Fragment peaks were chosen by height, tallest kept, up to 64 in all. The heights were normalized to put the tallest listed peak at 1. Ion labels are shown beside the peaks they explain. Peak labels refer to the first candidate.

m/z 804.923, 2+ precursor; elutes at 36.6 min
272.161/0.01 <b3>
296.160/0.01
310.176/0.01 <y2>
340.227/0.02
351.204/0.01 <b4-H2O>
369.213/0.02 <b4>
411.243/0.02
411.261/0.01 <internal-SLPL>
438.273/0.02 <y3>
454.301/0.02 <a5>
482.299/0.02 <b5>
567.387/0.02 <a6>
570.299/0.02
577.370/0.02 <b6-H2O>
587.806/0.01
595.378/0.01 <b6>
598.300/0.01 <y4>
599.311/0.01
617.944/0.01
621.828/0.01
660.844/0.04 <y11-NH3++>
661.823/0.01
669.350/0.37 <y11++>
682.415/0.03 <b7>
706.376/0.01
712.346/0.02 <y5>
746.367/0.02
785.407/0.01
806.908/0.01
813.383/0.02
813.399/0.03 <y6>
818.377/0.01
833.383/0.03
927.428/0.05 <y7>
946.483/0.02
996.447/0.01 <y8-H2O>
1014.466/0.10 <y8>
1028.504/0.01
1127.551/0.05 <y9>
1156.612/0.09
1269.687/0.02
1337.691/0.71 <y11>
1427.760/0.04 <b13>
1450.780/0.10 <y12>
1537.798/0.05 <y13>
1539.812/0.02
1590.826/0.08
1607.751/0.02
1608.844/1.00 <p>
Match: ASLPLLSNTNC(cam)KKY - very strong, 99%
Modified residues: carbamidomethylation on C11 | Share of listed intensity explained: 85% | Bond coverage: 13 of 13 | Source protein: Chymotrypsinogen A (P00766) | Taxon: Bos taurus | Residues whose order the peaks leave open: none

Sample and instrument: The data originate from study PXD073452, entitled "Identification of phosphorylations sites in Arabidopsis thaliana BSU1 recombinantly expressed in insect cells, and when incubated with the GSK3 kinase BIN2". The biological material was derived from Arabidopsis thaliana. Cleaved with chymotrypsin.